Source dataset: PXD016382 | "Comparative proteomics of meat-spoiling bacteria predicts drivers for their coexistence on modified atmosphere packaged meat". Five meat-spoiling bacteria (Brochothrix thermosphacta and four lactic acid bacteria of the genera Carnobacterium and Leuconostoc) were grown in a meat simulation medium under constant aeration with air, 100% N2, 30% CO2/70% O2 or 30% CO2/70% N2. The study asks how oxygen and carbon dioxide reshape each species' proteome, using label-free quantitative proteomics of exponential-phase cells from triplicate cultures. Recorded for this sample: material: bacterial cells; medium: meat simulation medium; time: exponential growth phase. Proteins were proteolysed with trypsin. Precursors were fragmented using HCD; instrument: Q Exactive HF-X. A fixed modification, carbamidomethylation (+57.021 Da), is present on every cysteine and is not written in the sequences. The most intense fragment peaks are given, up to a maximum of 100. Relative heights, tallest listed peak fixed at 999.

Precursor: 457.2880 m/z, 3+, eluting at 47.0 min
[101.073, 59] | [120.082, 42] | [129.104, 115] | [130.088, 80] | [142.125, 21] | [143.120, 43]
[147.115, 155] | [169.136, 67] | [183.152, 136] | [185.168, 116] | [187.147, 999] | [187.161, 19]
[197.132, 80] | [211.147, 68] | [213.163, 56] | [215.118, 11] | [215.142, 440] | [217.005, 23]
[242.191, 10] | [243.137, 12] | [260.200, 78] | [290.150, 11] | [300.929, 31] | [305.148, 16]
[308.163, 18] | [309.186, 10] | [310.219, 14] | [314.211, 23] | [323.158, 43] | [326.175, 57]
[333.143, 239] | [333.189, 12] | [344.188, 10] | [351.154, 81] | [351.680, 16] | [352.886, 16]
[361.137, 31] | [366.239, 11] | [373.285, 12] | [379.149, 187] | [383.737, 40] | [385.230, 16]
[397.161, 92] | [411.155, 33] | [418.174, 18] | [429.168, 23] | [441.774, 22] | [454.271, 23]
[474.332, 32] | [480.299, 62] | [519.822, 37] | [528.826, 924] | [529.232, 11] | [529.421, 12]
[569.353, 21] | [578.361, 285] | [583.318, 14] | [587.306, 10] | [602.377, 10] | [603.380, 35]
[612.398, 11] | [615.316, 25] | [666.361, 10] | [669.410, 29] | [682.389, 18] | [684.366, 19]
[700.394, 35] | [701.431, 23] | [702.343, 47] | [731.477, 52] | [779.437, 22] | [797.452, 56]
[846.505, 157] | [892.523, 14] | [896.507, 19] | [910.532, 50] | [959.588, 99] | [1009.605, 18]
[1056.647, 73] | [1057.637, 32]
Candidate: TLVPLDKETILK
Assignment confidence: confident
Could also be: none
Elemental formula: C63H112N14O19
Matched intensity: 72%
Cleavages seen: 10 of 11
Observed mass: 1368.842 Da
Stretches of unproven order: T1-L2
Peaks accounted for:
y_1-H2O 129.10
y_1-NH3 130.09
y_1 147.12
PL-CO internal 183.15
LV-CO internal 185.17
y_3²⁺ 187.15
b_2-H2O 197.13
PL internal 211.15
LV internal 213.16
b_2 215.14
y_2-H2O 242.19
y_2 260.20
LVP internal 310.22
b_3 314.21
PLD internal 326.18
ETI internal 344.19
y_9³⁺ 352.89
y_6²⁺ 366.24
y_3 373.29
PLDK internal 454.27
y_4 474.33
y_8²⁺ 480.30
y_9-H2O²⁺ 519.82
y_9²⁺ 528.83
y_10-H2O²⁺ 569.35
y_10²⁺ 578.36
PLDKE internal 583.32
y_5 603.38
PLDKET internal 684.37
y_6 731.48
y_7 846.51
y_8 959.59
y_9 1056.65